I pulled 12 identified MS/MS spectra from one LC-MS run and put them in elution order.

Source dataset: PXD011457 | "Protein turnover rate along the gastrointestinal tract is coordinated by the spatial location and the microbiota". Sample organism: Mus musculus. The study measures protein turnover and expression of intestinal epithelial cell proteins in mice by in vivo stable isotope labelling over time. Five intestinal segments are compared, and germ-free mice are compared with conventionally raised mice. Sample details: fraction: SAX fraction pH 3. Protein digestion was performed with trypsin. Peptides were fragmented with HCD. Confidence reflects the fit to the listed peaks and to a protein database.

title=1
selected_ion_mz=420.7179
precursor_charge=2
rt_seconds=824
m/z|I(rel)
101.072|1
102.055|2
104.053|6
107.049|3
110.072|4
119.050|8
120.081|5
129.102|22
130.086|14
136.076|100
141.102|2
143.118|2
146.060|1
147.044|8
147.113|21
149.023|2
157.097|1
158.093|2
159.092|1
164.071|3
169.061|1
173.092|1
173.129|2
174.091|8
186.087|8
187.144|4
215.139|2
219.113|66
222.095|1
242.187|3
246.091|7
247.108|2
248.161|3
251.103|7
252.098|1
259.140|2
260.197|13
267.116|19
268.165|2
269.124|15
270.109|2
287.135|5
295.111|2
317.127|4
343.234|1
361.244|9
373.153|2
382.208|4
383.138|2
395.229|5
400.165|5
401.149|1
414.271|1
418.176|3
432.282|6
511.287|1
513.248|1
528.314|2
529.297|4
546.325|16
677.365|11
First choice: YMNATLK [almost certain]
Precursor mass error: +0.1 ppm | From protein: BAR/IMD domain-containing adapter protein 2-like 1 (Baiap2l1, Q9DBJ3) | Neutral mass: 839.421 Da | Order taken from the database: none
Assignments: 136.076 immonium Y, 129.102 y_1-H2O, 147.113 y_1, 267.116 a_2, 546.325 y_5, 269.124 int. NAT-H2O, 130.086 y_1-NH3, 260.197 y_2, 677.365 y_6, 361.244 y_3, 186.087 int. NA, 246.091 int. MN, 104.053 immonium M, 432.282 y_4, 287.135 int. NAT, 317.127 int. MNA, 529.297 y_5-NH3, 187.144 int. TL-CO, 418.176 int. MNAT, 242.187 y_2-H2O, 295.111 b_2, 158.093 int. NA-CO, 528.314 y_5-H2O, 215.139 int. TL, 414.271 y_4-H2O, 343.234 y_3-H2O, 173.092 int. AT

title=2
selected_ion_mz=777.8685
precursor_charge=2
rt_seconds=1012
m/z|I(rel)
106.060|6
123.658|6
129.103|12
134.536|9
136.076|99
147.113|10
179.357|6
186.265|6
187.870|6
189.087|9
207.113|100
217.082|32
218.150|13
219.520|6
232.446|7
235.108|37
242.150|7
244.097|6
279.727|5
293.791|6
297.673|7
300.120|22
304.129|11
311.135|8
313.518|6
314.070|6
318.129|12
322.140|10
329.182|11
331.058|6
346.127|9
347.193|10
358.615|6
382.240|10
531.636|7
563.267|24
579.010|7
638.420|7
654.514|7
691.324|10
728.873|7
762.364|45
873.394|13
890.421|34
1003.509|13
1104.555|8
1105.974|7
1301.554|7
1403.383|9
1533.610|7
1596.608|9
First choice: YASETLQAQSEEAK [almost certain]
Precursor mass error: +1.0 ppm | From protein: Pre-mRNA-splicing factor ISY1 homolog (Isy1, Q69ZQ2) | Neutral mass: 1553.722 Da | Order taken from the database: Y1-A2, S10-E11
Assignments: 207.113 a_2, 136.076 immonium Y, 762.364 y_7, 235.108 b_2, 890.421 y_8, 217.082 int. SE, 563.267 y_5, 300.120 int. SET-H2O, 218.150 y_2, 873.394 y_8-NH3, 1003.509 y_9, 129.103 y_1-H2O, 318.129 int. SET, 329.182 y_3-H2O, 304.129 b_3-H2O, 322.140 b_3, 347.193 y_3, 147.113 y_1, 691.324 y_6, 189.087 int. SE-CO, 346.127 int. SEE, 1104.555 y_10, 242.150 int. LQ

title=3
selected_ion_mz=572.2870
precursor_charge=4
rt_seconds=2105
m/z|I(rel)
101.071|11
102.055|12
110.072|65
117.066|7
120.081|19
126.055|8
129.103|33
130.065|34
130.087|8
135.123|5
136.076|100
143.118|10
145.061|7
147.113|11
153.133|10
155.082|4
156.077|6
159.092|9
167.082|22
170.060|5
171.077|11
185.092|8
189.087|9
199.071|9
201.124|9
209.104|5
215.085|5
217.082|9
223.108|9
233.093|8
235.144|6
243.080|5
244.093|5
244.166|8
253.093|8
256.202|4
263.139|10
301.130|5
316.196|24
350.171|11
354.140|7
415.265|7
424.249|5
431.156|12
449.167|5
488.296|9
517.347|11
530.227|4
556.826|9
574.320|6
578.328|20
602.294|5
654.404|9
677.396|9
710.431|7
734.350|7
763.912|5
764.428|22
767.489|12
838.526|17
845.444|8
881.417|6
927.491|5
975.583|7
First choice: SGVTDHYALDDHHALHLTRK [highly likely]
Precursor mass error: -4.9 ppm | From protein: Methylcrotonoyl-CoA carboxylase beta chain, mitochondrial (Mccc2, Q3ULD5) | Neutral mass: 2285.119 Da | Order taken from the database: S1-G2, V3-H6, A8-D11, L17-R19
Assignments: 136.076 immonium Y, 110.072 immonium H, 129.103 y_1-H2O, 838.526 y_7, 767.489 y_6, 147.113 y_1, 517.347 y_4, 654.404 y_5, 488.296 y_8^2, 556.826 y_9^2, 130.087 y_1-NH3, 845.444 y_14^2, 117.066 a_2, 354.140 int. TDH, 145.061 b_2, 975.583 y_8, 763.912 y_13^2

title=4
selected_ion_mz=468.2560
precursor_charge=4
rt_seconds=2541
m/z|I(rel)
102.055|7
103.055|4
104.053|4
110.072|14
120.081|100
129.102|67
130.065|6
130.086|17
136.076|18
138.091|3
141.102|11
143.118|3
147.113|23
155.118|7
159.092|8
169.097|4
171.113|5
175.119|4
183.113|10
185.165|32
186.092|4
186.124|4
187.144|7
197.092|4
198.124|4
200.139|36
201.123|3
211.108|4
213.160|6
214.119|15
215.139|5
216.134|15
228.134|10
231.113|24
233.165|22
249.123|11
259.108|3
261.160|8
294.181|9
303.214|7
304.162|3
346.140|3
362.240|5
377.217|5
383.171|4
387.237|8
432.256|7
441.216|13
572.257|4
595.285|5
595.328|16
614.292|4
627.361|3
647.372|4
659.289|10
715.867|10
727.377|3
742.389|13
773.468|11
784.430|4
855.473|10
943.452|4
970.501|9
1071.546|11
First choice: IVNLGSSKTDLFYERK [almost certain]
Precursor mass error: -2.5 ppm | From protein: PHD finger-like domain-containing protein 5A (Phf5a, P83870) | Neutral mass: 1868.995 Da | Order taken from the database: I1-V2, N3-L4, G5-K8, F12-Y13
Assignments: 120.081 immonium F, 129.102 y_1-H2O, 185.165 a_2, 147.113 y_1, 136.076 immonium Y, 130.086 y_1-NH3, 742.389 y_5, 1071.546 y_8, 855.473 y_6, 715.867 y_12^2, 970.501 y_7, 432.256 y_3, 303.214 y_2, 102.055 immonium E, 213.160 b_2

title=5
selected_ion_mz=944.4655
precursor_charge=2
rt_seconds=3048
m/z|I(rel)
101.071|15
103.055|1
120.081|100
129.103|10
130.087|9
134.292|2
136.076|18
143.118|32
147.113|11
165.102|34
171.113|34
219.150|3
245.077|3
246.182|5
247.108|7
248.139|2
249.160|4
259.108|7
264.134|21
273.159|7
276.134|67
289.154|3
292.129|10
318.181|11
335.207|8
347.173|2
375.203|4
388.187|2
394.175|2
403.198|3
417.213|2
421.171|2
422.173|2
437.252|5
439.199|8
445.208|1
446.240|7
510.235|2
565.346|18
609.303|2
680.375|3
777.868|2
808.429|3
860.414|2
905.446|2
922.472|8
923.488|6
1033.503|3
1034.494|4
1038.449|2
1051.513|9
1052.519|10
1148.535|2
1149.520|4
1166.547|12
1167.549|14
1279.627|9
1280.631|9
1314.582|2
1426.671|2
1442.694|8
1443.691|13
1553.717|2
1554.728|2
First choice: AVFQYIDENQDRYVK [almost certain]
Precursor mass error: +0.1 ppm | From protein: Cytosolic non-specific dipeptidase (Cndp2, Q9D1A2) | Neutral mass: 1886.916 Da | Order taken from the database: A1-V2, R12-Y13
Assignments: 120.081 immonium F, 276.134 int. FQ, 171.113 b_2, 143.118 a_2, 264.134 int. QY-CO, 136.076 immonium Y, 565.346 y_4, 101.071 immonium Q, 1167.549 y_9 iso1, 1443.691 y_11 iso1, 1166.547 y_9, 147.113 y_1, 318.181 b_3, 292.129 int. QY, 129.103 y_1-H2O, 1052.519 y_8 iso1, 1051.513 y_8, 1280.631 y_10 iso1, 1279.627 y_10, 130.087 y_1-NH3, 1442.694 y_11, 439.199 int. FQY, 922.472 y_7, 446.240 b_4, 246.182 y_2, 1034.494 y_8-NH3, 375.203 int. VFQ, 1149.520 y_9-NH3, 245.077 int. DE, 808.429 y_6, 1033.503 y_8-H2O, 680.375 y_5, 1554.728 y_12-NH3 iso1, 1553.717 y_12-NH3, 609.303 b_5, 1148.535 y_9-H2O, 248.139 int. FQ-CO, 905.446 y_7-NH3

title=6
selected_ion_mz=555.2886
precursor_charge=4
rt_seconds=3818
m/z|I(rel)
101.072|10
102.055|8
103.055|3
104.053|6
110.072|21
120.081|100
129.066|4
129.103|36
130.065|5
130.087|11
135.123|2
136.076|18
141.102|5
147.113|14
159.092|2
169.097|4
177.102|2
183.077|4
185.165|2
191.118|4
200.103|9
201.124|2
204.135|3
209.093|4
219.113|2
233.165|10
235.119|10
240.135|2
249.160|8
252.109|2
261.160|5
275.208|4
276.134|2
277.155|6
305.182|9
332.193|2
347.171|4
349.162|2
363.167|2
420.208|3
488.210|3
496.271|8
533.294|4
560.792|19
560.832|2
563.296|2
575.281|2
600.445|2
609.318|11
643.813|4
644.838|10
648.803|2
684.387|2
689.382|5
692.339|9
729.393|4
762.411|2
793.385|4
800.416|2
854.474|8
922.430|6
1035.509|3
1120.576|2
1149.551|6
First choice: IFAQYLVPHNLETEERMK [almost certain]
Precursor mass error: +0.0 ppm | From protein: Sister chromatid cohesion protein PDS5 homolog A (Pds5a, Q6A026) | Neutral mass: 2217.125 Da | Order taken from the database: I1-F2, Q4-P8, E15-M17
Assignments: 120.081 immonium F, 129.103 y_1-H2O, 110.072 immonium H, 136.076 immonium Y, 147.113 y_1, 130.087 y_1-NH3, 233.165 a_2, 101.072 immonium Q, 235.119 int. PH, 692.339 y_5, 200.103 int. AQ, 102.055 immonium E, 249.160 int. YL-CO, 104.053 immonium M, 1149.551 y_9, 922.430 y_7, 277.155 int. YL, 261.160 b_2, 793.385 y_6, 643.813 y_10^2, 191.118 int. FA-CO, 347.171 int. FAQ, 1035.509 y_8, 252.109 int. HN, 332.193 b_3, 349.162 int. PHN, 363.167 int. AQY, 219.113 int. FA, 563.296 y_4, 575.281 y_9^2
Probable co-eluting peptide: RLEAELAAHEPAIQGVLDTGK (4+, m/z 555.30): 204.135 y_2, 305.182 y_3, 420.208 y_4, 533.294 y_5, 689.382 y_7, 854.474 b_8, 1120.576 b_10

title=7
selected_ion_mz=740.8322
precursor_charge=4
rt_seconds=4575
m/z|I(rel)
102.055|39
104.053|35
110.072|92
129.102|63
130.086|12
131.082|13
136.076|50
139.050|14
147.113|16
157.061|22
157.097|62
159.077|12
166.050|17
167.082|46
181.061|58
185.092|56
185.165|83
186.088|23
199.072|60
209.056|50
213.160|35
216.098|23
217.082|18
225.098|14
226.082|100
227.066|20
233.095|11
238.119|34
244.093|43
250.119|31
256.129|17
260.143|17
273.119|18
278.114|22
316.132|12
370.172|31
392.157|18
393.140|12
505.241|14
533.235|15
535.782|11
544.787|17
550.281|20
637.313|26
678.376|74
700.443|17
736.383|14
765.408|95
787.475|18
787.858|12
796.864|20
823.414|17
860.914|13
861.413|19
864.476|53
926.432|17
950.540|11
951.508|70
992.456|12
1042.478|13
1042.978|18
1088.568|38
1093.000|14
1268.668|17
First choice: ENPSANYTTMMKEEMDHSVSPFMRK [almost certain]
Precursor mass error: +0.8 ppm | From protein: Sulfotransferase 1 family member D1 (Sult1d1, Q3UZZ6) | Neutral mass: 2959.300 Da | Order taken from the database: E1-N2, P3-Y7, T9-M10, E13-D16, P21-R24
Assignments: 226.082 b_2-H2O, 765.408 y_6, 110.072 immonium H, 678.376 y_5, 951.508 y_8, 129.102 y_1-H2O, 157.097 int. PS-CO, 185.092 int. PS, 864.476 y_7, 136.076 immonium Y, 167.082 int. PS-H2O, 244.093 b_2, 102.055 a_1, 1088.568 y_9, 104.053 immonium M, 238.119 int. PSA-H2O, 370.172 int. NPSA, 250.119 int. NY-CO, 186.088 int. AN, 216.098 a_2, 278.114 int. NY, 796.864 y_13^2, 227.066 b_2-NH3, 861.413 y_14^2 iso1, 273.119 int. SAN, 1042.978 y_17^2 iso1, 544.787 y_9^2, 926.432 y_15^2, 256.129 int. PSA, 260.143 int. MK, 147.113 y_1, 533.235 int. PSANY, 1093.000 y_18^2, 225.098 int. HS, 131.082 int. SA-CO, 860.914 y_14^2, 1042.478 y_17^2, 787.858 y_13-H2O^2, 159.077 int. SA, 130.086 y_1-NH3, 535.782 y_9-H2O^2, 233.095 int. TM

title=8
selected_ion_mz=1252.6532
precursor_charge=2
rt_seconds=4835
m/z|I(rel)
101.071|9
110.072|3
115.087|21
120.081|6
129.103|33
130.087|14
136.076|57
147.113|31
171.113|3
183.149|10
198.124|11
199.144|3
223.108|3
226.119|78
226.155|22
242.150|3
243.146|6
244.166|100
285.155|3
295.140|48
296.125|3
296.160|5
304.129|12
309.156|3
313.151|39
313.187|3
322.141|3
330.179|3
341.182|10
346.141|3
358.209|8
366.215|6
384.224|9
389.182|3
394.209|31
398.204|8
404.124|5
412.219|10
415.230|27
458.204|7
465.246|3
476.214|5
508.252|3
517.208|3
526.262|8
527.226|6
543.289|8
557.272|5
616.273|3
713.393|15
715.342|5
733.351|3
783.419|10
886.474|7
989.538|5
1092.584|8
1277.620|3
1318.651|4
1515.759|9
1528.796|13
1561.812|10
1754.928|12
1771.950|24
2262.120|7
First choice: ASYPQSVPIPFRGDYIGLQGNPK [highly likely]
Precursor mass error: +2.4 ppm | From protein: Unconventional myosin-Ia (Myo1a, O88329) | Neutral mass: 2503.292 Da | Order taken from the database: A1-Y3, P4-V7, P8-I9, P10-D14, Y15-I16, G17-L18
Assignments: 244.166 y_2, 226.119 int. PQ, 136.076 immonium Y, 295.140 int. PQS-H2O, 313.151 int. PQS, 129.103 y_1-H2O, 147.113 y_1, 415.230 y_4, 1771.950 y_16, 226.155 y_2-H2O, 713.393 y_7, 130.087 y_1-NH3, 304.129 b_3-H2O, 1754.928 y_16-NH3, 198.124 int. PQ-CO, 412.219 int. PQSV, 1561.812 y_14, 341.182 y_3-NH3, 101.071 immonium Q, 1515.759 b_14, 526.262 y_5-NH3, 398.204 y_4-NH3, 543.289 y_5, 358.209 y_3, 886.474 y_16^2, 120.081 immonium F, 989.538 y_9, 715.342 b_7-H2O, 476.214 int. SYPQ, 616.273 b_6-H2O, 171.113 int. IG, 242.150 int. LQ, 322.141 b_3, 389.182 int. YPQ, 733.351 b_7

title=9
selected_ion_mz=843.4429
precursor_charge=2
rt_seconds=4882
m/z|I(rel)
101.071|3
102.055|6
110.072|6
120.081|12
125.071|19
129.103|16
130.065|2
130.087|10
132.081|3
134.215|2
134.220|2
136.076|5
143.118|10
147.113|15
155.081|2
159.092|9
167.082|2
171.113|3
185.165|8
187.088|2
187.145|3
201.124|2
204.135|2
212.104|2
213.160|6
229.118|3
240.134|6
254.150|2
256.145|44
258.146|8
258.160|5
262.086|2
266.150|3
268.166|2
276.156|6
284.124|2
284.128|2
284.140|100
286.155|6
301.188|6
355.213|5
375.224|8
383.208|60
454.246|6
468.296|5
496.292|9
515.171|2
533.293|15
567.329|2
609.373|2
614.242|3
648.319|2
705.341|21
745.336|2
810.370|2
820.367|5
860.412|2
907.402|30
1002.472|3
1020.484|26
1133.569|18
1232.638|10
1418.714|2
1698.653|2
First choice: AVPWVILSDGDGTVEK [almost certain]
Precursor mass error: +2.4 ppm | From protein: Soluble calcium-activated nucleotidase 1 (Cant1, Q8VCF1) | Neutral mass: 1684.871 Da | Order taken from the database: A1-V2, G12-T13
Assignments: 383.208 int. VPW, 907.402 y_9, 1020.484 y_10, 705.341 y_7, 1133.569 y_11, 129.103 y_1-H2O, 147.113 y_1, 533.293 y_5, 1232.638 y_12, 143.118 a_2, 130.087 y_1-NH3, 496.292 int. PWVI, 159.092 immonium W, 258.146 y_2-H2O, 375.224 y_3, 454.246 b_4, 102.055 immonium E, 276.156 y_2, 820.367 y_8, 171.113 b_2, 1002.472 y_10-H2O, 609.373 int. PWVIL, 268.166 b_3, 1418.714 y_13, 648.319 y_6

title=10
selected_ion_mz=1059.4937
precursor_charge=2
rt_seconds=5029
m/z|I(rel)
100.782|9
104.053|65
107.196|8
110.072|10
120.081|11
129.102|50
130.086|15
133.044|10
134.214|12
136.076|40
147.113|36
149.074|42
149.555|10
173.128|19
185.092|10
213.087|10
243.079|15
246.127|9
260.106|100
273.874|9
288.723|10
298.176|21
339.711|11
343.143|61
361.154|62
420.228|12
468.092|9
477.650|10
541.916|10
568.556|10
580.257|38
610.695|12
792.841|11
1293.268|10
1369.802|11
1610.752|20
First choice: MQTFPDLYRGLTDC(+57.02)C(+57.02)LK [highly likely]
Precursor mass error: -0.7 ppm | From protein: Mitochondrial ornithine transporter 1 (Slc25a15, Q9WVD5) | Neutral mass: 2116.973 Da | Order taken from the database: M1-Q2, P5-D13, C15-L16
Assignments: 260.106 b_2, 104.053 immonium M, 361.154 b_3, 343.143 b_3-H2O, 129.102 y_1-H2O, 136.076 immonium Y, 580.257 y_4, 147.113 y_1, 1610.752 y_13, 243.079 b_2-NH3, 130.086 y_1-NH3, 420.228 y_3, 120.081 immonium F, 213.087 int. PD, 133.044 immonium C(cam), 185.092 int. PD-CO

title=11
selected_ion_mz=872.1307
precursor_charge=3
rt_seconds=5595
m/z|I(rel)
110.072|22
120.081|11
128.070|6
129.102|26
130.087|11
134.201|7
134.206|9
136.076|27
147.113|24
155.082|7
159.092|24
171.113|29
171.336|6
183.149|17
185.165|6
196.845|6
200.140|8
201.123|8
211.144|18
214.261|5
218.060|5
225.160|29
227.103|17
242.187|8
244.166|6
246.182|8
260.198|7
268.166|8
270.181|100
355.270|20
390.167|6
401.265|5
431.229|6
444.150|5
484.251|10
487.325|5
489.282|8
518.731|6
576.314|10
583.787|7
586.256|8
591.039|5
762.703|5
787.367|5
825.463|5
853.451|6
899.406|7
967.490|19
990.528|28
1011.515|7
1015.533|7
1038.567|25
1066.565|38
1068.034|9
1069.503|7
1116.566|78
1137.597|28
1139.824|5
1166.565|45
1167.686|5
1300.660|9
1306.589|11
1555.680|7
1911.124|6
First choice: LGVIPNTEGRVVNVPGLYC(+57.02)SGWVK [highly likely]
Precursor mass error: -1.3 ppm | From protein: NADPH:adrenodoxin oxidoreductase, mitochondrial (Fdxr, Q61578) | Neutral mass: 2613.370 Da | Order taken from the database: L1-G2, N6-V14, P15-L17, Y18-C19, G21-W22
Assignments: 270.181 b_3, 1116.566 y_20^2, 1166.565 y_10, 171.113 b_2, 136.076 immonium Y, 129.102 y_1-H2O, 147.113 y_1, 159.092 immonium W, 211.144 int. IP, 183.149 int. IP-CO, 130.087 y_1-NH3, 576.314 y_5, 1068.034 y_19^2, 242.187 a_3, 246.182 y_2, 489.282 y_4, 268.166 int. PGL, 583.787 y_10^2, 899.406 y_7, 155.082 int. PG, 431.229 int. PGLY

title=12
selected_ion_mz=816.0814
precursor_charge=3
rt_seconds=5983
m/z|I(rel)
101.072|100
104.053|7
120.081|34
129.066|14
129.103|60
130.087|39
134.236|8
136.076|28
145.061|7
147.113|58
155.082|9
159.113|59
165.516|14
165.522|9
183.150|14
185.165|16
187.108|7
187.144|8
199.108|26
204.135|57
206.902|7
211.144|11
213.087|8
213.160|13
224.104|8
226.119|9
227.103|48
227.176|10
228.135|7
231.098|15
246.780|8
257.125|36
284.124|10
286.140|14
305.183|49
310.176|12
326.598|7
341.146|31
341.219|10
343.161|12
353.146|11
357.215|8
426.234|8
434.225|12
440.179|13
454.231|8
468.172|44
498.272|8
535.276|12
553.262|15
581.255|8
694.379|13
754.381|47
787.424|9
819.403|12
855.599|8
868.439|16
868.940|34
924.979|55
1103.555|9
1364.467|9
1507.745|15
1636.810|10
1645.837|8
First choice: SGPENLLVEPWTRDGFLTETGK [highly likely]
Precursor mass error: +1.9 ppm | From protein: Zinc finger ZZ-type and EF-hand domain-containing protein 1 (Zzef1, Q5SSH7) | Neutral mass: 2445.222 Da | Order taken from the database: S1-G2, P3-L6, P10-L17
Assignments: 129.103 y_1-H2O, 147.113 y_1, 204.135 y_2, 924.979 y_16^2, 305.183 y_3, 754.381 y_13^2, 468.172 b_5-NH3, 130.087 y_1-NH3, 120.081 immonium F, 341.146 int. PEN, 868.439 y_15^2, 1507.745 y_13, 434.225 y_4, 535.276 y_5, 353.146 b_4-H2O, 1636.810 y_14, 341.219 int. NLL, 284.124 int. GPE, 454.231 int. PENL, 581.255 b_6-NH3, 224.104 b_3-H2O, 187.108 y_2-NH3, 145.061 b_2